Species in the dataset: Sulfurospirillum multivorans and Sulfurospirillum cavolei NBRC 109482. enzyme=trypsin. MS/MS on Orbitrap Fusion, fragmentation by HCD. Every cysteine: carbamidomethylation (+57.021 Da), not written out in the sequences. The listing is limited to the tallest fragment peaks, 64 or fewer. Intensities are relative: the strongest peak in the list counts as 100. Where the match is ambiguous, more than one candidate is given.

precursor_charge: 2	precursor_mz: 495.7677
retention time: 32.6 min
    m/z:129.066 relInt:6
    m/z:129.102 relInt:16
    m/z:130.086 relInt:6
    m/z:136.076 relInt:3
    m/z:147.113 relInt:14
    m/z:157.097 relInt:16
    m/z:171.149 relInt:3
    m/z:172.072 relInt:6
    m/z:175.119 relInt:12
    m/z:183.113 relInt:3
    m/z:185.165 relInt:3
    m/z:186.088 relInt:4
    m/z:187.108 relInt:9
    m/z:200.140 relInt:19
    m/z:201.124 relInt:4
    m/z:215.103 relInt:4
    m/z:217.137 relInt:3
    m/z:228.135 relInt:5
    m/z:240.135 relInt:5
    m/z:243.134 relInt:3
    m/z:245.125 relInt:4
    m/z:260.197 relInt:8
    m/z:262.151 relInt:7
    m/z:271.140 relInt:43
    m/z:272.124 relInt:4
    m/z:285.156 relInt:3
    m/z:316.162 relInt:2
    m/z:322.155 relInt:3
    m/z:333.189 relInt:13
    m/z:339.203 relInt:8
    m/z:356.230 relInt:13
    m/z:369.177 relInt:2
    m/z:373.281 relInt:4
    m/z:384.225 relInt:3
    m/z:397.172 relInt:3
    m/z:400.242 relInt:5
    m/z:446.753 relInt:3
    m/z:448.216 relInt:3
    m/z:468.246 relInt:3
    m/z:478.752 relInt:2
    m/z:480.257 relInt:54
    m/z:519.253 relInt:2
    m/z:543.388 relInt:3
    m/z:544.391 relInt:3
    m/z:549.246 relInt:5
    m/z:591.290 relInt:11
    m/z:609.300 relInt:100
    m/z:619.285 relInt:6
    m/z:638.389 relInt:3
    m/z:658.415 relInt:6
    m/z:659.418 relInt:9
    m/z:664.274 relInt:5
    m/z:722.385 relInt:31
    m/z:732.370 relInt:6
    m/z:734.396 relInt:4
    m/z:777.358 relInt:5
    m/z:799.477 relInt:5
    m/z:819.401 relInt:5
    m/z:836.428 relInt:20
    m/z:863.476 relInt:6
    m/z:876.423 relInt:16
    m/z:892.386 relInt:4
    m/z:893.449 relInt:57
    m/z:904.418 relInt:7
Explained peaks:
- 147.113: y1
- 260.197: y2
- 373.281: y3
- 543.388: y5
- 658.415: y6
- 129.066: b2
- 186.088: b3
- 129.102: y1-18
- 130.086: y1-17
Shortlist:
1. GAGM(ox)DGIILK [0.90]
PTMs: oxidation on M4
Calculated mass: 989.5216 Da
Matched intensity: 10%
Backbone bonds with an ion: 7 of 9
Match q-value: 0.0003
Protein's organism: Sulfurospirillum multivorans
Observed mass: 989.521 Da
Order taken from the database: G1-A2, G6-I7